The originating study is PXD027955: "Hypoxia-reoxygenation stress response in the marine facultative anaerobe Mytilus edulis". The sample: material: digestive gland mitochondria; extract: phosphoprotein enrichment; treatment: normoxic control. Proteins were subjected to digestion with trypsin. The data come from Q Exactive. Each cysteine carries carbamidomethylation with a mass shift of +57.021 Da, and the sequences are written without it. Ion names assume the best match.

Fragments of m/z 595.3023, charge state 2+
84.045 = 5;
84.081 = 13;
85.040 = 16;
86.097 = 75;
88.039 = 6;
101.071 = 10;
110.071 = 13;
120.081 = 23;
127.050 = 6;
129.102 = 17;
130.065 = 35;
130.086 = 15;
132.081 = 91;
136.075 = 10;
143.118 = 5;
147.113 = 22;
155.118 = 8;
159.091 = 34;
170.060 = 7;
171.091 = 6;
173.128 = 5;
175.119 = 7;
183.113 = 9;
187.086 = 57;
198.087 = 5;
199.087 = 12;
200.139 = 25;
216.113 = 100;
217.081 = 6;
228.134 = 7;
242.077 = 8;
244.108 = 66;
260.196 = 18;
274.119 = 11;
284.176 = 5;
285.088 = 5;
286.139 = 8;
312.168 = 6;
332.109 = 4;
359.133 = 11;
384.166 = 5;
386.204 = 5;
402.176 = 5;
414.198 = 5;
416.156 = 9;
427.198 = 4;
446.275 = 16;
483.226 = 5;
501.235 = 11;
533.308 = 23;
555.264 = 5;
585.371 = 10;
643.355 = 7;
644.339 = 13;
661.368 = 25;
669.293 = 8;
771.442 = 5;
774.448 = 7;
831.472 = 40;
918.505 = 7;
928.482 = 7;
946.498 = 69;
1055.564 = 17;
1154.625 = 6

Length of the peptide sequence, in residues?
Number of residues: 10.

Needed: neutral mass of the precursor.
Result 1188.590 Da; calc: (m/z − 1.00728) × 2.

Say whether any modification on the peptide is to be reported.
None to report.

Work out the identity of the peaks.
147.113: y1 +K
260.196: y2 +L
446.275: y3 +W
533.308: y4 +S
661.368: y5 +Q
774.448: y6 +I
831.472: y7 +G
946.498: y8 +D
244.108: b2 +GW
359.133: b3 +D
416.156: b4 +G
129.102: y1-H2O
130.086: y1-NH3
643.355: y5-H2O
644.339: y5-NH3
928.482: y8-H2O
216.113: a2
274.119: int SW
286.139: int DGI
384.166: int QSW-H2O
386.204: int GIQS
402.176: int QSW
414.198: int DGIQ
84.045: imm Q-NH3
84.081: imm K-NH3
86.097: imm L/I
88.039: imm D
101.071: imm Q
159.091: imm W

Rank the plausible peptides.
GWDGIQSWLK, 0.99

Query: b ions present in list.
b2, b3 and b4.

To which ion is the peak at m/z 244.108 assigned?
The peak at m/z 244.108 is assigned to b2, which represents the first 2 residues (GW), charge 1+.